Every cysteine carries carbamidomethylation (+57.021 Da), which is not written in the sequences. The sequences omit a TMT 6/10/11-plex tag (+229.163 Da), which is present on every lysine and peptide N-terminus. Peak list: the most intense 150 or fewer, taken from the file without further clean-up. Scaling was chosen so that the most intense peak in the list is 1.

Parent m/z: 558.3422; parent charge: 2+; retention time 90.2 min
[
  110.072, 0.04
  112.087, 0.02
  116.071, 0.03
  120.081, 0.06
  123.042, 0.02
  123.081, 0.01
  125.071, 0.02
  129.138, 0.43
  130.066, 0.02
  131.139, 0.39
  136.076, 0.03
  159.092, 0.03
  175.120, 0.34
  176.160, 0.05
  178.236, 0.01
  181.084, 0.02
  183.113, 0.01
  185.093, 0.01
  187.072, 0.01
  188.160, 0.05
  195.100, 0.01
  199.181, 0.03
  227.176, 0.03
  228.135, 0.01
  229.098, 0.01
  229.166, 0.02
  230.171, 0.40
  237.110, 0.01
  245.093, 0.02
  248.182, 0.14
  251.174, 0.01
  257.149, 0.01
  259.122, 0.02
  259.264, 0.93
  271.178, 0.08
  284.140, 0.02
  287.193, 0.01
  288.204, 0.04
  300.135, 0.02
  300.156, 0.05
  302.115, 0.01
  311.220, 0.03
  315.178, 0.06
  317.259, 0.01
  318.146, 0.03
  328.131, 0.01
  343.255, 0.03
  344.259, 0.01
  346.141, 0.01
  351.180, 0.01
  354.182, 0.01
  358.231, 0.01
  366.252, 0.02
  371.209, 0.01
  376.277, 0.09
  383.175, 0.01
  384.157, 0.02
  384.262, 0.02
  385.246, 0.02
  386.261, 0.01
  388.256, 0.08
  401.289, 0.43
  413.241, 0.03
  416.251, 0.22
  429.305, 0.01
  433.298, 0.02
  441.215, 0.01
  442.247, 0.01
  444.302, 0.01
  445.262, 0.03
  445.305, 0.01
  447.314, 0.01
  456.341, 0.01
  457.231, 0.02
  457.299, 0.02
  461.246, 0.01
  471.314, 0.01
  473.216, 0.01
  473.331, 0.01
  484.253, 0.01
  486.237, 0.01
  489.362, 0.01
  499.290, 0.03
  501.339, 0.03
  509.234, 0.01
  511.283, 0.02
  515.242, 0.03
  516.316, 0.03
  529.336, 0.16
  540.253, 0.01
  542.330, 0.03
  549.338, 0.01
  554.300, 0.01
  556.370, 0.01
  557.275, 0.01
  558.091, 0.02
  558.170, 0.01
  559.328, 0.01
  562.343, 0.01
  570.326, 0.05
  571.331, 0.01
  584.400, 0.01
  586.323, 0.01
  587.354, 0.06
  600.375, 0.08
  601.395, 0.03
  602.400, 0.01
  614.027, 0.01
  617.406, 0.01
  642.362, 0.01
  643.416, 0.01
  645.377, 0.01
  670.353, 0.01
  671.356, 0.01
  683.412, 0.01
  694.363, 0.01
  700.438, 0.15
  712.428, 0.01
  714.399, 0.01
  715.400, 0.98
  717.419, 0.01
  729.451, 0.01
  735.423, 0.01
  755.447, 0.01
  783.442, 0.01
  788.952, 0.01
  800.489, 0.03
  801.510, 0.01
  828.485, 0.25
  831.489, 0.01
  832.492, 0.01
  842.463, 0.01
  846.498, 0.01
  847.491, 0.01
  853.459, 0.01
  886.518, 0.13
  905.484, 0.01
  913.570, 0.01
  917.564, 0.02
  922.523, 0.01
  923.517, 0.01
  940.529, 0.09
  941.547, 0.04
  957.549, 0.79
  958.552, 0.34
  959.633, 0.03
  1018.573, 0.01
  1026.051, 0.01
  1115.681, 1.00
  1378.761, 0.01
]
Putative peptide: WIADLLR (very high)
Mods: only the fixed ones
Monoisotopic mass: 1114.6702 Da
Bond coverage: 6 of 6
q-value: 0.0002
Protein match: Uncharacterized protein YqhO (yqhO, P54513)
Residues: 101-107
Species: Bacillus subtilis
Measured neutral mass: 1114.670 Da
Marked peaks: prec 1115.681, b4 715.400, tag reporter 129.138, y3 401.289, tag ion 230.171, tag reporter 131.139, y1 175.120, b5 828.485, b1 416.251, b2 529.336, y6 700.438, y2-NH3 271.178, a1 388.256, b3 600.375, y5 587.354, y5-NH3 570.326, internal IAD 300.156, y2 288.204, a5 800.489, Imm-W 159.092, y4 516.316, internal IADL 413.241, a2 501.339, y4-NH3 499.290, y3-NH3 384.262, Imm-R-NH3 112.087, y6-NH3 683.412, y5-NH3 M+1 571.331, prec-H2O²⁺ 549.338

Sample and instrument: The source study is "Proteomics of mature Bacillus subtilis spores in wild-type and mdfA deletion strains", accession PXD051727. The sample was prepared from Bacillus subtilis PY79. Experimental condition: strain: PY79; material: mature spores; extract: high pH reversed-phase peptide fraction; fraction: 7. Protein cleavage by trypsin. Mass spectrometer: Orbitrap Fusion.